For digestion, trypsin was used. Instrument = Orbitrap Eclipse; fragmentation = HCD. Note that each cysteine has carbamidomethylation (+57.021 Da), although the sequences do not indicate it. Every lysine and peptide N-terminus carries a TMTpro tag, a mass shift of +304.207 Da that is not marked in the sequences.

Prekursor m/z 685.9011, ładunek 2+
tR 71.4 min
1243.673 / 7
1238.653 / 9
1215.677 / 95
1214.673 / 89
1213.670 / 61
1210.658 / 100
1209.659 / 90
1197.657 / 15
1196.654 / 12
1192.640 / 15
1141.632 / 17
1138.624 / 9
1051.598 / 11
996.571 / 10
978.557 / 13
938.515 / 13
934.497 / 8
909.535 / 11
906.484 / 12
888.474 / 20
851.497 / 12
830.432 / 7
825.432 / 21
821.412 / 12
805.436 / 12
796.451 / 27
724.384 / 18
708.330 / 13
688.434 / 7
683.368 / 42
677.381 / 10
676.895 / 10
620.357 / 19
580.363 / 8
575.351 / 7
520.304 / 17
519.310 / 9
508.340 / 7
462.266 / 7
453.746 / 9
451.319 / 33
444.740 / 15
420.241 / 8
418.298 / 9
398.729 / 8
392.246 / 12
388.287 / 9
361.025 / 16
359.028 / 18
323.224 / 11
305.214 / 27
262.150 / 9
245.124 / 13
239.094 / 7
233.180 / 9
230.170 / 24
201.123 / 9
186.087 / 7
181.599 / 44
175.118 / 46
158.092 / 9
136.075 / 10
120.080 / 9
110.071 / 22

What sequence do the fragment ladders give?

The precursor's neutral mass is 1369.788 Da, given m/z 685.9011 and charge 2+.

y series from the C-terminal end, starting value H2O + H+ (19.018):
y1 175.118: +156.100 = R
y2 262.150: +87.032 = S
y4 462.266: +200.116 = possibly L/I + S, or T + V
y5 575.351: +113.085 = L/I
y6 688.434: +113.083 = L/I
y7 851.497: +163.063 = Y
The gap from the last y ion to the whole peptide (MH+) is 519.30, which corresponds to possibly N + T, or Q + S, after taking off the terminal +304.21

Here is the b series, read from the N-terminus and starting from a proton (1.007):
b1 392.246: +391.239 = S with the terminal +304.21
b2 520.304: +128.058 = Q
b3 683.368: +163.064 = Y
b4 796.451: +113.083 = L/I
b5 909.535: +113.084 = L/I
b6 996.571: +87.036 = S
Gap between the last b ion and the whole peptide (MH+, less water): 356.21 = a gap, left open

The complement of y 262.150 lies 113.08 from b 996.571: L/I

Matched to SQYILSISR, 1369.789 Da calc. The ladders do not distinguish L from I.

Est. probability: 0.99
Identified fragments:
  136.075 imm. Y
  158.092 y1-NH3
  175.118 y1
  245.124 y2-NH3
  262.150 y2
  305.214 cleaved tag
  392.246 b1
  462.266 y4
  520.304 b2
  575.351 y5
  676.895 precursor-H2O++
  677.381 precursor-NH3++
  683.368 b3
  688.434 y6
  796.451 b4
  851.497 y7
  909.535 b5
  978.557 b6-H2O
  996.571 b6